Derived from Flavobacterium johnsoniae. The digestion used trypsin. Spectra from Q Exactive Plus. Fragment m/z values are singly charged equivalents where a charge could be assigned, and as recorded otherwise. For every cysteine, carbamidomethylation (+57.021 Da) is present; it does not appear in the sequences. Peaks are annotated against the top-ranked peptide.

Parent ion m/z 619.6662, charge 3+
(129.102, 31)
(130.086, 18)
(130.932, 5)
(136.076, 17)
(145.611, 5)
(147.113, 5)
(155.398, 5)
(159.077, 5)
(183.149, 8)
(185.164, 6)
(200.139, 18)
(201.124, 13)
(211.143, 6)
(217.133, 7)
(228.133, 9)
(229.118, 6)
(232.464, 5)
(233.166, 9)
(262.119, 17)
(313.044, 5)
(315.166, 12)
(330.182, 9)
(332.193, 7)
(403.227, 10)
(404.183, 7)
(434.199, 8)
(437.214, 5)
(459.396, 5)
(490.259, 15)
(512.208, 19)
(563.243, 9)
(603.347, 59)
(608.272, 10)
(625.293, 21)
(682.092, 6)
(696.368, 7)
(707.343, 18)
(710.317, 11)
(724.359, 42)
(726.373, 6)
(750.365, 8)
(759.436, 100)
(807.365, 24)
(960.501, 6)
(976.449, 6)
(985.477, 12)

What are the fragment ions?
129.102 is y1-H2O, 130.086 is y1-NH3, 147.113 is y1, 159.077 is int. SA, 200.139 is y2-H2O, 201.124 is y2-NH3, 228.133 is int. NL, 229.118 is int. DL, 262.119 is int. FN, 315.166 is y3-NH3, 332.193 is y3, 403.227 is y4, 490.259 is y5, 512.208 is b5, 603.347 is y6, 608.272 is b6-NH3, 625.293 is b6, 696.368 is a7, 707.343 is b7-NH3, 724.359 is b7, 759.436 is y8, 985.477 is b9

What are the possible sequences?
PNNADLVFNLGVLSANAK (prob. 99%)

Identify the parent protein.
Uncharacterized protein (BKM63_13890, A0A1J7CJ64), residues 296 to 313.